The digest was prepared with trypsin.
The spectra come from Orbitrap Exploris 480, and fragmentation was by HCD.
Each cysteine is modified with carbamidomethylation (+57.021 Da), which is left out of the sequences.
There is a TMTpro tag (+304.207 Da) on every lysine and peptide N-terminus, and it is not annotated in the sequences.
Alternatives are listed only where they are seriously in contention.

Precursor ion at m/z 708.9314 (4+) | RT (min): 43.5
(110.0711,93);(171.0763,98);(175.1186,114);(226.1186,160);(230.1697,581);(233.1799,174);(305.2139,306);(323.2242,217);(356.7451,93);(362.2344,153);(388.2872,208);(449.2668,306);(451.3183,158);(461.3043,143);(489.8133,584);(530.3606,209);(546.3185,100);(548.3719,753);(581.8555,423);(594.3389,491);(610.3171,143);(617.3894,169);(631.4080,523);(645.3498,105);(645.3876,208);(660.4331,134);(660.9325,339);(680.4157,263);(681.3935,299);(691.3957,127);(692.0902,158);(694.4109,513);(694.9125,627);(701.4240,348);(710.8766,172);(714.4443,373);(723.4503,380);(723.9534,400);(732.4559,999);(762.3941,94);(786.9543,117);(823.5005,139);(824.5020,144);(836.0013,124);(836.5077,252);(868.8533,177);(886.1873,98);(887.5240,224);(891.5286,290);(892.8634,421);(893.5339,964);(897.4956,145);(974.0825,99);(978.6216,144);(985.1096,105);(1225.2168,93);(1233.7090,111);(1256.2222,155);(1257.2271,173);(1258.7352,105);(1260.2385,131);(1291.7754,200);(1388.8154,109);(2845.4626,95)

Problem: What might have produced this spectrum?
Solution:
1. GSPKPSPQPSPKPSPK [0.99]

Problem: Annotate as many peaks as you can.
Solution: 451.3183: y_1+; 548.3719: y_2+; 732.4559: y_4+; 631.4080: y_6++; 723.4503: y_8++; 836.0013: y_10++; 824.5020: y_15+++; 362.2344: b_1+; 449.2668: b_2+; 546.3185: b_3+; 978.6216: b_4+; 489.8133: b_4++; 581.8555: b_6++; 694.4109: b_8++; 530.3606: y_2-H2O+; 617.3894: y_3-H2O+; 714.4443: y_4-H2O+; 305.2139: tag ion; 694.9125: b_8++ isotope; 723.9534: y_8++ isotope